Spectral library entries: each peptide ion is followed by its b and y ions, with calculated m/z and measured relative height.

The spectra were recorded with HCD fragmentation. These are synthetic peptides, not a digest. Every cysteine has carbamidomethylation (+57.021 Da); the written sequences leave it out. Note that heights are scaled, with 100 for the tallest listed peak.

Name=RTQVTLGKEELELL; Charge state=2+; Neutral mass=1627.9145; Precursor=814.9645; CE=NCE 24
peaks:
132.102(1) = y1
245.186(4) = y2
374.229(2) = y3
386.215(3) = b3
442.769(1) = b8²⁺
485.283(16) = b4
487.313(2) = y4
507.291(3) = b9²⁺
571.812(8) = b10²⁺
586.331(10) = b5
628.354(20) = b11²⁺
692.875(58) = b12²⁺
699.415(30) = b6
745.398(2) = y6
749.417(100) = b13²⁺
756.436(8) = b7
884.531(10) = b8
930.514(4) = y8
1013.574(9) = b9
1142.616(8) = b10
1144.646(3) = y10
1255.700(6) = b11
END

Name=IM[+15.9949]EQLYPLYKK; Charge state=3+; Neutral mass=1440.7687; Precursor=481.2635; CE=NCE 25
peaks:
147.113(2) = y1
261.127(5) = b2
275.208(3) = y2
324.708(37) = y5²⁺
390.169(2) = b3
406.239(5) = y6²⁺
438.271(8) = y3
462.781(1) = y7²⁺
518.228(30) = b4
526.811(1) = y8²⁺
551.355(7) = y4
591.332(7) = y9²⁺
631.312(59) = b5
648.408(100) = y5
664.850(13) = y10²⁺
794.375(6) = b6
811.471(6) = y6
924.555(1) = y7
1004.512(1) = b8
1052.614(1) = y8
1167.575(1) = b9
END

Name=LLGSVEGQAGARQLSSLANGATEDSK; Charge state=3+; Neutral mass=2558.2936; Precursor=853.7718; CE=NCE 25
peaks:
147.113(1) = y1
227.175(45) = b2
234.145(15) = y2
284.197(11) = b3
349.172(6) = y3
371.229(12) = b4
470.297(7) = b5
478.214(3) = y4
503.246(1) = y10²⁺
570.312(1) = b12²⁺
579.262(6) = y5
590.278(1) = y12²⁺
599.340(5) = b6
634.341(9) = b13²⁺
646.820(1) = y13²⁺
650.299(3) = y6
690.883(7) = b14²⁺
707.321(11) = y7
734.399(4) = b15²⁺
777.915(3) = b16²⁺
784.420(2) = b8
788.900(5) = y15²⁺
821.364(18) = y8
824.418(4) = y16²⁺
834.457(3) = b17²⁺
852.929(22) = y17²⁺
855.457(3) = b9
869.976(3) = b18²⁺
888.448(20) = y18²⁺
892.401(20) = y9
912.479(1) = b10
926.997(2) = b19²⁺
952.477(7) = y19²⁺
955.508(1) = b20²⁺
980.988(48) = y20²⁺
983.516(1) = b11
1005.485(6) = y10
1045.509(58) = y21²⁺
1092.517(7) = y11
1095.043(21) = y22²⁺
1138.559(10) = y23²⁺
1167.070(100) = y24²⁺
1179.549(13) = y12
1223.612(6) = y25²⁺
1292.633(2) = y13
1420.691(1) = y14
END

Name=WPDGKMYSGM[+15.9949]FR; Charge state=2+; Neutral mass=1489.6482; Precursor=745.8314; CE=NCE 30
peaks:
175.119(20) = y1
284.139(7) = b2
399.166(16) = b3
518.241(5) = y8²⁺
526.244(6) = y4
546.752(19) = y9²⁺
584.283(18) = b5
604.265(16) = y10²⁺
613.276(29) = y5
652.792(100) = y11²⁺
715.323(19) = b6
776.340(42) = y6
907.380(67) = y7
1092.496(28) = y9
1207.523(20) = y10
END

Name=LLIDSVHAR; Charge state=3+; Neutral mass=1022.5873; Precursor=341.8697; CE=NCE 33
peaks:
175.119(16) = y1
192.111(12) = y3²⁺
227.175(9) = b2
241.645(4) = y4²⁺
246.156(13) = y2
285.161(9) = y5²⁺
342.675(10) = y6²⁺
383.215(34) = y3
399.217(4) = y7²⁺
482.283(12) = y4
569.315(55) = y5
684.342(100) = y6
797.426(11) = y7
END

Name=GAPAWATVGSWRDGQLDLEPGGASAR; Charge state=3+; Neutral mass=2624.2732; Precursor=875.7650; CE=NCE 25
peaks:
129.066(1) = b2
175.119(7) = y1
226.119(17) = b3
297.156(26) = b4
308.164(9) = y7²⁺
483.235(31) = b5
518.268(3) = y6
554.272(23) = b6
615.321(72) = y7
655.320(8) = b7
706.839(4) = b14²⁺
744.363(15) = y8
754.388(6) = b8
771.387(18) = y15²⁺
811.410(4) = b9
827.410(33) = b16²⁺
857.448(32) = y9
864.427(18) = y16²⁺
907.943(19) = y17²⁺
936.453(100) = y18²⁺
972.474(15) = y10
985.988(33) = y19²⁺
1036.511(75) = y20²⁺
1072.030(86) = y21²⁺
1085.559(10) = y11
1165.070(37) = y22²⁺
1200.588(16) = y23²⁺
END

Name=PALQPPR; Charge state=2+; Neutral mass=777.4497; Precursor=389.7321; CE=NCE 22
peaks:
169.097(59) = b2
175.119(5) = y1
249.145(1) = y4²⁺
272.172(2) = y2
282.181(29) = b3
305.687(5) = y5²⁺
369.224(95) = y3
410.240(32) = b4
497.283(53) = y4
507.293(1) = b5
610.367(100) = y5
681.404(72) = y6
END

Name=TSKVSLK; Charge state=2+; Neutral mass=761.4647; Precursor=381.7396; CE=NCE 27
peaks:
147.113(100) = y1
189.087(13) = b2
260.197(12) = y2
287.700(10) = y5²⁺
331.216(26) = y6²⁺
347.229(14) = y3
416.250(3) = b4
446.297(27) = y4
503.282(4) = b5
574.392(40) = y5
616.366(14) = b6
661.424(22) = y6
END